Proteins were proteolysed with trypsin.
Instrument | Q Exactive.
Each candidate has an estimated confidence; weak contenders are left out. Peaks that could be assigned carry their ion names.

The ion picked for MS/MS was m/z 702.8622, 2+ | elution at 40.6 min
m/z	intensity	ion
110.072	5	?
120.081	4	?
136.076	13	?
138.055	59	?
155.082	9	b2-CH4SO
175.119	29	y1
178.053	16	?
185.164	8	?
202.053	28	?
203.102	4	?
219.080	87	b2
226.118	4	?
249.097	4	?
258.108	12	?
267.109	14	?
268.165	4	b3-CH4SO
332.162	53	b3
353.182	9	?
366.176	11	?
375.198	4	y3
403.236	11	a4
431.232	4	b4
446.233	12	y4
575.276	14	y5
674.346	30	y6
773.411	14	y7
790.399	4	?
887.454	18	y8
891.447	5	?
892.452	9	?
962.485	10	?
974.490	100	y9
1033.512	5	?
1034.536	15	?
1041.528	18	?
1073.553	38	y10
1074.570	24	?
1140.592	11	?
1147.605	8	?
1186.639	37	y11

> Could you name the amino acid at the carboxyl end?
Arginine (R).

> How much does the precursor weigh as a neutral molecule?
Mass (neutral) 1403.710 Da, computed as (m/z − 1.00728) × 2.

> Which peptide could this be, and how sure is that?
AM[+15.9949]LVSNVVEAAER (99%)

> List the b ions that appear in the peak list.
b2, b3 and b4.

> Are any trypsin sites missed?
No, none.

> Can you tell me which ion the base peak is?
The ion observed at m/z 974.490 is y9. It represents the last 9 residues (SNVVEAAER), charge 1+.

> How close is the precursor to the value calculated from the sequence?
Theory gives m/z 702.8612; the error is then +1.4 ppm.